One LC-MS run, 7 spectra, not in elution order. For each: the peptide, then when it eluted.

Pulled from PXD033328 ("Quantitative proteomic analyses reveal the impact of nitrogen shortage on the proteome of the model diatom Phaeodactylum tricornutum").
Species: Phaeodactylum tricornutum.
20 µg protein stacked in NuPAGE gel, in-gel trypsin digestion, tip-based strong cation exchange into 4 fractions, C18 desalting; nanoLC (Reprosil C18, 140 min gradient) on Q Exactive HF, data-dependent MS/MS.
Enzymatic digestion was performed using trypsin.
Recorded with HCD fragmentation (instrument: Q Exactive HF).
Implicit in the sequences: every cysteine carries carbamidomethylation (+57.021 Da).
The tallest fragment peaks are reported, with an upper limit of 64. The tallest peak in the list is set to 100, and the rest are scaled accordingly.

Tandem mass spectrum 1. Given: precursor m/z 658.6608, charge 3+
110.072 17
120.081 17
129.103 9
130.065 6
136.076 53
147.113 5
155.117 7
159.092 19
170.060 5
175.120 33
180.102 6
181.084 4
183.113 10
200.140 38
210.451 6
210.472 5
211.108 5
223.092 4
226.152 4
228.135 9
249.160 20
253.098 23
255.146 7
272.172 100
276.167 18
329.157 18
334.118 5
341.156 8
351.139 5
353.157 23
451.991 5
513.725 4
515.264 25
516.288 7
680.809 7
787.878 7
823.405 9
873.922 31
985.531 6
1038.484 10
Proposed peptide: NLTATLSEDNQDRPFPR, confident
Matched peaks:
- imm(F), 120.081
- y1, 175.120
- a2, 200.140
- b2-NH3, 211.108
- b2, 228.135
- y2-NH3, 255.146
- y2, 272.172
- y8++, 515.264
- y4, 516.288
- y11++, 680.809
- y13++, 787.878
- y14++, 823.405
- y15++, 873.922
Recorded at 47.0 min

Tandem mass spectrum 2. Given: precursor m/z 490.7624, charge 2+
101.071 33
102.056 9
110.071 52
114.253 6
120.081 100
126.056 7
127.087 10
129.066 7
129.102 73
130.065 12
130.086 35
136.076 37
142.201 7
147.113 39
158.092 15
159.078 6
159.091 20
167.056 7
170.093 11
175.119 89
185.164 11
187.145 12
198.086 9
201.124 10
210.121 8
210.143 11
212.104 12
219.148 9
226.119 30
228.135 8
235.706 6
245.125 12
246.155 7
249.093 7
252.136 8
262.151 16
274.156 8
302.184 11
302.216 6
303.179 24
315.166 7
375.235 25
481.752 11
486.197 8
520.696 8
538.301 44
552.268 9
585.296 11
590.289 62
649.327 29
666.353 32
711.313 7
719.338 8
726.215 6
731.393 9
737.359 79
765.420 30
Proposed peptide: QSVQYLSR, confident
Matched peaks:
- a1, 101.071
- imm(Y), 136.076
- y1-NH3, 158.092
- y1, 175.119
- b2-H2O, 198.086
- y2-NH3, 245.125
- y2, 262.151
- b3, 315.166
- y3, 375.235
- parent-H2O++, 481.752
- y4, 538.301
- y5-NH3, 649.327
- y5, 666.353
- y6, 765.420
Recorded at 19.5 min

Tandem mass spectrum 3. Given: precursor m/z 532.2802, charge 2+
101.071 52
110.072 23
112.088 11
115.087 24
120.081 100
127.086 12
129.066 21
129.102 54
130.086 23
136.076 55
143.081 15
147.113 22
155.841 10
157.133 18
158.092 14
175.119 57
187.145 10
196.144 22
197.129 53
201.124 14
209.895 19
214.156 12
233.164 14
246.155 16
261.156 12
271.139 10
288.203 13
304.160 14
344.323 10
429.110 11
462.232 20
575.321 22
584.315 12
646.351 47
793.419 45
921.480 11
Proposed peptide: AAQFALSEAR, confident
Matched peaks:
- imm(Q), 101.071
- imm(R-NH3), 112.088
- a2, 115.087
- imm(F), 120.081
- b2, 143.081
- y1-NH3, 158.092
- y1, 175.119
- internal LS, 201.124
- y2, 246.155
- b3, 271.139
- y4, 462.232
- b6-H2O, 584.315
- y6, 646.351
- y7, 793.419
- y8, 921.480
Recorded at 32.1 min

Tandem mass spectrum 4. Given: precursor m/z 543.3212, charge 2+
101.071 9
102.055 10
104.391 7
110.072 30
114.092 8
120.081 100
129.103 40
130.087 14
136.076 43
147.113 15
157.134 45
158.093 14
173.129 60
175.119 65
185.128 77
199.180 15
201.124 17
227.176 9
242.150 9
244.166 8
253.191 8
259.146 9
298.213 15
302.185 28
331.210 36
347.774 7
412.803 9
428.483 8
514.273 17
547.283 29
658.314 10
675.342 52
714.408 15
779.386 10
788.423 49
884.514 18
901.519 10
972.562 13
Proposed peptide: IALLQSEGVR, confident
Matched peaks:
- imm(Q), 101.071
- imm(E), 102.055
- a2, 157.134
- y1-NH3, 158.093
- y1, 175.119
- b2, 185.128
- internal LL-CO, 199.180
- internal LL, 227.176
- internal LQ, 242.150
- b3, 298.213
- y3, 331.210
- y5, 547.283
- y6-NH3, 658.314
- y6, 675.342
- y7, 788.423
- y8, 901.519
- y9, 972.562
Recorded at 44.1 min

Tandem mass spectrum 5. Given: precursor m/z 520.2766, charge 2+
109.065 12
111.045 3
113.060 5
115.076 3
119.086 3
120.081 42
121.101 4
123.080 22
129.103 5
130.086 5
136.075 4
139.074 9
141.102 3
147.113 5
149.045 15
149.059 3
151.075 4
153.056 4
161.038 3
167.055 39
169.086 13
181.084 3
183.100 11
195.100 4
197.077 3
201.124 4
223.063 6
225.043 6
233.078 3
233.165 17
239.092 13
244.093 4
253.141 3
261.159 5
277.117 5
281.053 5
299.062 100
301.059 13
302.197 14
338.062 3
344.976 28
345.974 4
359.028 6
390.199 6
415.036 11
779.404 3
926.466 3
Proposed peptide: LFEFLNEK, fairly confident
Matched peaks:
- imm(F), 120.081
- y1-H2O, 129.103
- y1-NH3, 130.086
- y1, 147.113
- a2, 233.165
- b2, 261.159
- b3, 390.199
- y6, 779.404
- y7, 926.466
Recorded at 74.8 min

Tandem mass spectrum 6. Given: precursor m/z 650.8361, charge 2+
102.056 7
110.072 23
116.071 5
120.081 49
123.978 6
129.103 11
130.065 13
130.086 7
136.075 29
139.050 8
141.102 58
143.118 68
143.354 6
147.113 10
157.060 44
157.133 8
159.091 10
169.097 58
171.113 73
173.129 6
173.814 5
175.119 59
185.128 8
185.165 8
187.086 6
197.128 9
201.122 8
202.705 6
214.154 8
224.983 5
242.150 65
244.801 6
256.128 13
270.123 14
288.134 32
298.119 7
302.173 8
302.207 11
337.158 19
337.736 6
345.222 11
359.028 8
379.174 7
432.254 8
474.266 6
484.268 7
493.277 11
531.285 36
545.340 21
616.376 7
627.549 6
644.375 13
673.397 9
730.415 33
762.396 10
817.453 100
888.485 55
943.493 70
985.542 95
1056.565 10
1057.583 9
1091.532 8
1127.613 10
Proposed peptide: EWPASGGAIGSIR, confident
Matched peaks:
- a1, 102.056
- imm(W), 159.091
- y1, 175.119
- internal GAI, 242.150
- internal PAS, 256.128
- a2, 288.134
- b2-H2O, 298.119
- y4, 432.254
- y11-H2O++, 484.268
- y11++, 493.277
- y5, 545.340
- y6, 616.376
- y7, 673.397
- y8, 730.415
- y9, 817.453
- y10, 888.485
- y11, 985.542
Recorded at 54.6 min

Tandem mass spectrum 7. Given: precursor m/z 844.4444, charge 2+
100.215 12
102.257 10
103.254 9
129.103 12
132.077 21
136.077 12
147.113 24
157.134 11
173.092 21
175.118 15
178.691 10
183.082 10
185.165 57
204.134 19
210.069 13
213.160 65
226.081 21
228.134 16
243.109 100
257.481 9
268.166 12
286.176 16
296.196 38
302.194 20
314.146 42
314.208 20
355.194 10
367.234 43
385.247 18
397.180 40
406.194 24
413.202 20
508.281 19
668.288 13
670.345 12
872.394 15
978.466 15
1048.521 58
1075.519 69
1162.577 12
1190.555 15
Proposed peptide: VLTAIDPSIDSAVSDGK, confident
Matched peaks:
- y1-H2O, 129.103
- y1, 147.113
- internal TA, 173.092
- a2, 185.165
- y2, 204.134
- b2, 213.160
- internal LTA-H2O, 268.166
- internal LTA, 286.176
- b3-H2O, 296.196
- b3, 314.208
- b4-H2O, 367.234
- b4, 385.247
- y4, 406.194
- internal IDPS, 413.202
- y10, 978.466
- y11, 1075.519
- y12, 1190.555
Recorded at 60.6 min